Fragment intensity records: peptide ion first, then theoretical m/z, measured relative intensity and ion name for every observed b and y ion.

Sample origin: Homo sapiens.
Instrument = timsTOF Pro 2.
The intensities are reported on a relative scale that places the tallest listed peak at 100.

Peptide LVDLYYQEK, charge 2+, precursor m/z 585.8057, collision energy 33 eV
BEGIN PEAKS
	276.155; 24 = y2
	328.187; 42 = b3
	404.214; 29 = y3
	567.277; 37 = y4
	604.334; 63 = b5
	730.341; 44 = y5
	843.425; 54 = y6
	958.452; 100 = y7
	1057.520; 8 = y8
END PEAKS

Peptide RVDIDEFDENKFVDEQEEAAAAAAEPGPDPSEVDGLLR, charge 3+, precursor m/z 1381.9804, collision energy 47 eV
BEGIN PEAKS
	371.204; 63 = b3
	458.309; 78 = y4
	599.309; 78 = y11²⁺
	728.357; 78 = b6
	861.902; 100 = b14²⁺
	985.531; 53 = y9
	1155.014; 67 = b19²⁺
END PEAKS

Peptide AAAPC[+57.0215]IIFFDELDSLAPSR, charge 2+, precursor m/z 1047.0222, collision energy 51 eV
BEGIN PEAKS
	359.204; 100 = y3
	471.202; 44 = b5
	543.325; 32 = y5
	584.286; 41 = b6
	630.357; 33 = y6
	697.370; 63 = b7
	745.384; 76 = y7
	844.439; 53 = b8
	858.468; 45 = y8
	987.511; 61 = y9
	1102.537; 54 = y10
	1249.606; 47 = y11
	1396.674; 19 = y12
END PEAKS

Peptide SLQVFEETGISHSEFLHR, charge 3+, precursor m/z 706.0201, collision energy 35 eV
BEGIN PEAKS
	329.182; 41 = b3
	572.330; 36 = y4
	591.804; 47 = y10²⁺
	642.328; 34 = y11²⁺
	701.373; 31 = y5
	706.849; 61 = y12²⁺
	708.344; 16 = b13²⁺
	771.371; 34 = y13²⁺
	772.865; 33 = b14²⁺
	788.405; 32 = y6
	833.404; 24 = b7
	844.905; 100 = y14²⁺
	846.399; 40 = b15²⁺
	894.439; 29 = y15²⁺
	925.464; 24 = y7
	958.469; 57 = y16²⁺
	1012.496; 38 = y8
	1125.580; 16 = y9
	1191.589; 32 = b11
END PEAKS

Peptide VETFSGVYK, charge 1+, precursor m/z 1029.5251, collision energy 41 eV
BEGIN PEAKS
	466.266; 100 = y4
	553.298; 45 = y5
	621.288; 84 = b6
	700.366; 15 = y6
	720.356; 100 = b7
	801.414; 62 = y7
	883.420; 62 = b8
END PEAKS

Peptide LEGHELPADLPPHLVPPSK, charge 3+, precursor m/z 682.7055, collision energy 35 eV
BEGIN PEAKS
	428.250; 90 = y4
	437.214; 99 = b4
	486.287; 19 = y9²⁺
	542.829; 52 = y10²⁺
	566.257; 42 = b5
	600.343; 100 = y11²⁺
	640.403; 68 = y6
	760.399; 82 = b14²⁺
	874.515; 55 = y8
	962.458; 58 = b9
	1075.542; 55 = b10
END PEAKS

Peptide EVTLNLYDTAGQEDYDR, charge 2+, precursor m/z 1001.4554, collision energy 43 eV
BEGIN PEAKS
	229.118; 97 = b2
	453.209; 55 = y3
	557.293; 86 = b5
	568.236; 52 = y4
	670.377; 86 = b6
	697.279; 64 = y5
	825.337; 84 = y6
	833.440; 63 = b7
	882.359; 83 = y7
	948.467; 49 = b8
	953.396; 63 = y8
	1049.515; 58 = b9
	1054.444; 62 = y9
	1169.471; 100 = y10
	1332.534; 78 = y11
	1445.618; 22 = y12
	1559.661; 67 = y13
	1672.745; 47 = y14
END PEAKS

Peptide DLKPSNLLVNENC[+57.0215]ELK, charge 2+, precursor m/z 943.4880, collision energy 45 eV
BEGIN PEAKS
	663.313; 80 = y5
	768.425; 80 = b7
	792.356; 77 = y6
	881.509; 28 = b8
	906.399; 55 = y7
	980.578; 49 = b9
	1118.551; 54 = y9
	1223.663; 50 = b11
	1529.763; 100 = y13
END PEAKS

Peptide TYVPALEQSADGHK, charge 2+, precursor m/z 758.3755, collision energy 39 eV
BEGIN PEAKS
	265.118; 100 = b2
	341.193; 96 = y3
	742.348; 60 = y7
	871.390; 42 = y8
	984.474; 49 = y9
	1055.512; 44 = y10
	1152.564; 22 = y11
END PEAKS

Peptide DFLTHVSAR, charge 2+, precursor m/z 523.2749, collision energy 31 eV
BEGIN PEAKS
	263.103; 11 = b2
	333.188; 18 = y3
	376.187; 7 = b3
	432.257; 39 = y4
	477.234; 5 = b4
	569.315; 65 = y5
	614.293; 10 = b5
	670.363; 100 = y6
	713.362; 3 = b6
	783.447; 38 = y7
	800.394; 4 = b7
	871.431; 3 = b8
	930.516; 3 = y8
END PEAKS

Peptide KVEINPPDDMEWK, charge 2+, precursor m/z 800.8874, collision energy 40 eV
BEGIN PEAKS
	333.192; 100 = y2
	357.213; 49 = b3
	470.297; 38 = b4
	584.340; 87 = b5
	593.275; 42 = y4
	708.302; 79 = y5
	893.473; 45 = b8
	920.382; 32 = y7
	1008.500; 13 = b9
	1017.435; 69 = y8
	1131.478; 30 = y9
	1139.540; 23 = b10
	1244.562; 13 = y10
	1268.583; 64 = b11
	1373.604; 20 = y11
	1454.662; 21 = b12
END PEAKS

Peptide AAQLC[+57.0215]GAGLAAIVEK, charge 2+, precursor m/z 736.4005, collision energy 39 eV
BEGIN PEAKS
	271.140; 63 = b3
	375.224; 56 = y3
	384.224; 37 = b4
	488.308; 29 = y4
	544.255; 44 = b5
	559.345; 88 = y5
	601.276; 70 = b6
	630.382; 49 = y6
	672.313; 93 = b7
	743.466; 22 = y7
	800.488; 84 = y8
	842.419; 31 = b9
	871.525; 57 = y9
	913.456; 27 = b10
	928.546; 100 = y10
	1088.577; 69 = y11
	1201.661; 56 = y12
END PEAKS

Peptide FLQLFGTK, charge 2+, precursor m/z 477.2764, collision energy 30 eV
BEGIN PEAKS
	305.182; 52 = y3
	389.218; 18 = b3
	452.250; 100 = y4
	565.334; 78 = y5
	693.393; 77 = y6
	806.477; 44 = y7
END PEAKS